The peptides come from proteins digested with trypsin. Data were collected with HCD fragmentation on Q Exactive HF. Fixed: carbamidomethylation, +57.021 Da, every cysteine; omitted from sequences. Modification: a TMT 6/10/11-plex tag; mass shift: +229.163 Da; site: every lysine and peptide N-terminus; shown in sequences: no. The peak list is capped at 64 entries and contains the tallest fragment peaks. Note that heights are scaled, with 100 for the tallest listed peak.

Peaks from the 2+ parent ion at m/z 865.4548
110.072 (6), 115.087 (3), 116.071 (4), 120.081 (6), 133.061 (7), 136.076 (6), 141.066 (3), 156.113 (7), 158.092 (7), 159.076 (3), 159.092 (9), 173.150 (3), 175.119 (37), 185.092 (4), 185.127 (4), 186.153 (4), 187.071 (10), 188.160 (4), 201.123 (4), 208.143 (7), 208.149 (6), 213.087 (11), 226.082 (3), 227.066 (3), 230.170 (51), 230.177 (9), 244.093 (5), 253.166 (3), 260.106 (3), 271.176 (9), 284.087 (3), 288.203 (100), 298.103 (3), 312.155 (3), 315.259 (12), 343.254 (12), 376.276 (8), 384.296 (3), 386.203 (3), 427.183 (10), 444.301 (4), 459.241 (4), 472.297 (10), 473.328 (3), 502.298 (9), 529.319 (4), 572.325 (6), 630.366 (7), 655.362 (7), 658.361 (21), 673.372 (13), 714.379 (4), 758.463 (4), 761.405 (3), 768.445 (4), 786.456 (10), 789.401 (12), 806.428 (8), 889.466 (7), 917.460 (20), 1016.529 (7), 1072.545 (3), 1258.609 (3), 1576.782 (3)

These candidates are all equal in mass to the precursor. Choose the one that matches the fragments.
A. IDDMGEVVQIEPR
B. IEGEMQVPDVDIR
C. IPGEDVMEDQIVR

Answer B: IEGEMQVPDVDIR. Matches (b and y ions) = 2 for A, 13 for B and 3 for C.

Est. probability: 99%
Annotation: {"y2": 288.203, "tag ion": 230.170, "y1": 175.119, "b4": 658.361, "b6": 917.460, "b5": 789.401, "b1": 343.254, "a1": 315.259, "int(PD)": 213.087, "int(EG)": 187.071, "b2": 472.297, "int(PDVD)": 427.183, "y2-NH3": 271.176, "y4": 502.298, "a4": 630.366, "y1-NH3": 158.092, "a6": 889.466, "b7": 1016.529, "b3": 529.319, "a2": 444.301, "y6": 714.379, "int(PD-CO)": 185.092, "int(VPD)": 312.155, "int(MQ)": 260.106, "a5": 761.405, "int(EG-CO)": 159.076, "y3-NH3": 386.203, "y11": 1258.609, "y9": 1072.545}